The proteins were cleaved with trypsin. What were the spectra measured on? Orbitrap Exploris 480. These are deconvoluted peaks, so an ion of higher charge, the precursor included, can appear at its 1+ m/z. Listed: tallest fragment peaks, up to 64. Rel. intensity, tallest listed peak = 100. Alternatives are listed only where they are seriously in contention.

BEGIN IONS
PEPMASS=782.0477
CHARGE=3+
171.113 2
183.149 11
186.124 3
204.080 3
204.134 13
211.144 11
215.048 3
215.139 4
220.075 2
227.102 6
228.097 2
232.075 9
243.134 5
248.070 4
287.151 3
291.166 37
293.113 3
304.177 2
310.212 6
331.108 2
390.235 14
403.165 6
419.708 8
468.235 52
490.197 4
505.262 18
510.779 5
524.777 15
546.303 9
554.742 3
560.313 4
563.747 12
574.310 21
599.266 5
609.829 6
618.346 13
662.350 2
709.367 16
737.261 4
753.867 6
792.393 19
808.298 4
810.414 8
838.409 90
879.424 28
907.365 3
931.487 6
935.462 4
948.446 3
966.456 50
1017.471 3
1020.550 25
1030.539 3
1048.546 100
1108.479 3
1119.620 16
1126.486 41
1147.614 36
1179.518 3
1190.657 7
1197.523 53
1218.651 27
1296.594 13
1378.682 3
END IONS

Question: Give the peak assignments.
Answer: 204.134 y2 +GK, 291.166 y3 +S, 390.235 y4 +V, 505.262 y5 +D, 618.346 y6 +L, 792.393 y7 +C(pam), 879.424 y8 +S, 966.456 y9 +S, 1126.486 y10 +C(cam), 563.747 y10++, 1197.523 y11 +A, 599.266 y11++, 1296.594 y12 +V, 753.867 y14++ +PL, 304.177 b2 +FR, 546.303 b4 +IE, 709.367 b5 +Y, 838.409 b6 +E, 419.708 b6++, 935.462 b7 +P, 468.235 b7++, 1048.546 b8 +L, 524.777 b8++, 1147.614 b9 +V, 574.310 b9++, 1218.651 b10 +A, 609.829 b10++, 1378.682 b11 +C(cam), 186.124 y2-H2O, 948.446 y9-H2O, 1108.479 y10-H2O, 554.742 y10-H2O++, 1179.518 y11-H2O, 287.151 b2-NH3, 1030.539 b8-H2O, 810.414 a6, 1020.550 a8, 1119.620 a9, 1190.657 a10, 171.113 internal VA, 183.149 internal PL-CO, 204.080 internal AC(cam)-CO, 211.144 internal PL, 215.139 internal IE-CO, 220.075 internal C(cam)S-CO, 227.102 internal EP, 232.075 internal AC(cam), 243.134 internal IE, 248.070 internal C(cam)S, 293.113 internal EY, 310.212 internal PLV, 403.165 internal C(pam)LD, 490.197 internal SC(pam)LD

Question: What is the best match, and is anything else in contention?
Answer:
  FRIEYEPLVAC(cam)SSC(pam)LDVSGK: 90%